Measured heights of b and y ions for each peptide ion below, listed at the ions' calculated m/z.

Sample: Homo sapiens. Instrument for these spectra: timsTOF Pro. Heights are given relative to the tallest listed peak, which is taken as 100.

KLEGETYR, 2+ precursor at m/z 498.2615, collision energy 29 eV
338.182	56	y2
371.229	95	b3
439.230	100	y3
625.294	67	y5
754.337	93	y6
867.421	63	y7

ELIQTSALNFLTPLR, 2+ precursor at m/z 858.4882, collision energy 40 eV
243.134	47	b2
356.218	37	b3
385.256	65	y3
484.277	53	b4
486.303	68	y4
585.324	21	b5
599.388	40	y5
672.356	54	b6
743.393	40	b7
746.456	41	y6
856.477	21	b8
860.499	100	y7
973.583	78	y8
1044.620	50	y9
1117.589	28	b10
1131.652	54	y10
1230.673	39	b11
1232.700	28	y11
1331.721	32	b12
1360.758	15	y12
1473.842	16	y13
1541.857	15	b14

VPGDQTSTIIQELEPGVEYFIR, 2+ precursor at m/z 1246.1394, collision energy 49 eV
288.203	46	y2
369.177	75	b4
497.235	23	b5
598.283	54	b6
598.335	42	y4
685.315	32	b7
727.377	18	y5
786.363	32	b8
826.446	51	y6
883.467	23	y7
899.447	30	b9
980.520	100	y8
1012.531	25	b10
1109.563	21	y9
1140.589	24	b11
1222.647	41	y10
1269.632	36	b12
1479.748	26	y12
1511.759	78	b14
1592.832	28	y13

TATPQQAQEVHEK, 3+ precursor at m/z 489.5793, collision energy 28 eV
274.140	17	b3
276.155	22	y2
371.193	24	b4
385.196	21	y6²⁺
413.214	92	y3
420.714	14	y7²⁺
484.743	7	y8²⁺
499.251	8	b5
512.283	42	y4
548.773	15	y9²⁺
596.291	7	b11²⁺
597.299	100	y10²⁺
627.310	8	b6
641.325	67	y5
647.823	44	y11²⁺
683.341	16	y12²⁺
698.347	7	b7
769.384	67	y6
840.421	66	y7
955.448	9	b9
968.480	53	y8
1096.538	22	y9
1193.591	8	y10

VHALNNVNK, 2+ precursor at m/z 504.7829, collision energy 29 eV
237.135	54	b2
308.172	23	b3
421.256	100	b4
474.267	58	y4
588.310	63	y5
649.342	60	b6
701.394	41	y6
748.410	37	b7
772.431	61	y7
909.490	61	y8

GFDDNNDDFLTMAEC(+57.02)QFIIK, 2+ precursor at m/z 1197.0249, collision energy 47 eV
435.151	44	b4
520.349	31	y4
648.408	48	y5
778.264	64	b7
808.439	23	y6
937.481	100	y7
1008.518	53	y8
1139.559	27	y9
1153.443	38	b10
1240.606	45	y10
1254.491	40	b11
1353.691	36	y11
1500.759	32	y12

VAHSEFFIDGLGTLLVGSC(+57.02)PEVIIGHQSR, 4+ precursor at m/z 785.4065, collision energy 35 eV
395.204	59	b4
523.751	48	b9²⁺
524.246	70	b5
552.261	74	b10²⁺
568.315	5	y10²⁺
584.290	49	y5
608.803	7	b11²⁺
648.330	49	y11²⁺
671.315	90	b6
691.846	66	y12²⁺
697.374	75	y6
720.357	100	y13²⁺
769.891	74	y14²⁺
810.458	69	y7
818.383	43	b7
826.433	94	y15²⁺
882.975	92	y16²⁺
909.526	49	y8
931.467	52	b8
933.499	62	y17²⁺
962.009	87	y18²⁺
1046.494	27	b9
1103.516	55	b10
1104.576	85	y21²⁺
1135.622	21	y10
1165.080	5	b22²⁺
1216.600	62	b11
1484.753	73	y27²⁺

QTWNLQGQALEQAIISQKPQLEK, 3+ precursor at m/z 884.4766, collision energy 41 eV
535.814	36	y9²⁺
614.351	54	y5
627.874	100	y11²⁺
691.904	78	y12²⁺
771.378	38	b6
828.400	65	b7
848.486	73	y15²⁺
870.504	48	y7
941.026	72	y17²⁺
956.458	28	b8
957.536	27	y8
1005.055	48	y18²⁺
1027.496	47	b9
1061.597	70	y19²⁺
1070.620	56	y9
1254.742	85	y11

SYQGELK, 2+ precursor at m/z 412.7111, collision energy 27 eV
260.197	30	y2
389.239	33	y3
446.261	100	y4
574.320	44	y5
737.383	20	y6

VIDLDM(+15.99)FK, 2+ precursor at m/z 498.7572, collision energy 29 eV
213.160	48	b2
441.217	42	y3
556.244	39	y4
784.355	100	y6
897.439	73	y7

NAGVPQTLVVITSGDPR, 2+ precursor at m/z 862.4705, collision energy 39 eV
186.087	100	b2
243.109	47	b3
272.172	54	y2
342.177	78	b4
632.300	85	y6
745.384	47	y7
781.420	54	b8
844.452	41	y8
880.489	44	b9
943.521	40	y9
1056.605	32	y10
1157.652	19	y11
1382.764	22	y13

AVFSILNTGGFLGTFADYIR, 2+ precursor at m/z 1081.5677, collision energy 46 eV
405.213	97	b4
451.266	80	y3
518.297	88	b5
566.293	100	y4
631.381	92	b6
846.472	79	b8
885.446	76	y7
942.468	66	y8
1055.552	54	y9
1220.667	64	b12
1259.642	48	y11
1316.663	24	y12
1417.711	38	y13
1531.754	44	y14